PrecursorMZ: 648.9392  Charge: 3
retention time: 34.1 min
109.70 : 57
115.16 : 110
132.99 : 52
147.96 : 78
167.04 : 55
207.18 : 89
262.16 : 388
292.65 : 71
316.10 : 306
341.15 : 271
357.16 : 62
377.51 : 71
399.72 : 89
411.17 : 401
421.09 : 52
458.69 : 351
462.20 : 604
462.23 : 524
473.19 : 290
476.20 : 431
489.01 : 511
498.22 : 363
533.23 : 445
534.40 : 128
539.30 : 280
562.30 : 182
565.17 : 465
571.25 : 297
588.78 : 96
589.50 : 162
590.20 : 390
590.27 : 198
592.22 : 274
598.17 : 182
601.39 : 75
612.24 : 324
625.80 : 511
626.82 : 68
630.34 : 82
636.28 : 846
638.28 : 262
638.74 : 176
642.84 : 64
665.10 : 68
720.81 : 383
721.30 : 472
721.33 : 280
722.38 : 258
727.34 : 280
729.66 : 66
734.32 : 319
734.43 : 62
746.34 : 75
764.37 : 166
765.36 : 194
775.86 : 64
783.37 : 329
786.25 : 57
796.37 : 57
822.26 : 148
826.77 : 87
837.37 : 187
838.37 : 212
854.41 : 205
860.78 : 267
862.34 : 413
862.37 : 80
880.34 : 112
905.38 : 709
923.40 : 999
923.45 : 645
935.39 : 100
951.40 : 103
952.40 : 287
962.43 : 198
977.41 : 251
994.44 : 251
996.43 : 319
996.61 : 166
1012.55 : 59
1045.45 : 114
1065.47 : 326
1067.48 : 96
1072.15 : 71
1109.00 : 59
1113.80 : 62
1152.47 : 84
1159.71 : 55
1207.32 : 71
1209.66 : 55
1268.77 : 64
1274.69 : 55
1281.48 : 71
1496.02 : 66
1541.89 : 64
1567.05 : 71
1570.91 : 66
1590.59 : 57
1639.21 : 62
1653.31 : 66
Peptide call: (pyro)-QLEHVMDSAAEDPQS(ph)PK 90%
PTMs: cyclisation to pyroglutamate on the N-terminus and phosphorylation on S15
Monoisotopic mass: 1943.7972 Da
Precursor mass error: -0.7 ppm
Share of listed intensity explained: 29%
Cleavages seen: 6 of 16
From protein: Kinesin-like protein KIF15 (KIF15, Q9NS87)
Taxon: Homo sapiens
Neutral mass: 1943.796 Da
Order taken from the database: Q1-M6, D7-S8, E11-D12, P13-Q14, S15-K17
Peak labels: [(411.17, "y3"), (636.28, "y5"), (880.34, "y7"), (951.40, "y8"), (476.20, "y8++"), (721.33, "b6"), (923.40, "b8"), (462.20, "b8++"), (994.44, "b9"), (1065.47, "b10"), (533.23, "b10++"), (862.34, "y7-H2O"), (905.38, "b8-H2O"), (977.41, "b9-NH3")]

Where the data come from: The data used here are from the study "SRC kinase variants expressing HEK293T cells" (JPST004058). The material is from Homo sapiens. Sample details: strain: HEK293T; material: cell lysate; extract: TiO2 phosphopeptide enrichment. Protease used: trypsin.